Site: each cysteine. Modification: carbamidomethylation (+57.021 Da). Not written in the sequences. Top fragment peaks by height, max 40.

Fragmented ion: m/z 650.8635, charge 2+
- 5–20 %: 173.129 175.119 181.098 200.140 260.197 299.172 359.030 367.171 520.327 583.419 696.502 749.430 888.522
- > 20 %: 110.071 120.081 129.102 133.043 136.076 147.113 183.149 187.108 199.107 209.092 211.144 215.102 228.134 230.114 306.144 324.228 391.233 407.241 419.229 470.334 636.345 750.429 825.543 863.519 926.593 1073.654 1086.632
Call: DVCTELLPLIK
Certainty: 0.99
Modifications: only the fixed ones; Elemental formula: C58H101N13O18S; Monoisotopic mass: 1299.7108 Da; Cleavages seen: 8 of 10; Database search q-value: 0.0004
Assigned peaks: y1 147.113, y2 260.197, y4 470.334, y5 583.419, y6 696.502, y7 825.543, y8 926.593, y9 1086.632, b2 215.102, y1-H2O 129.102, a2 187.108, int LLP 324.228, immonium C(cam) 133.043

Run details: This sample is of Homo sapiens origin. Conditions of this sample: material: brain tissue; clinical group: idiopathic Parkinson's disease. Enzyme used for proteolysis: trypsin. MS/MS on Q Exactive HF, fragmentation by HCD.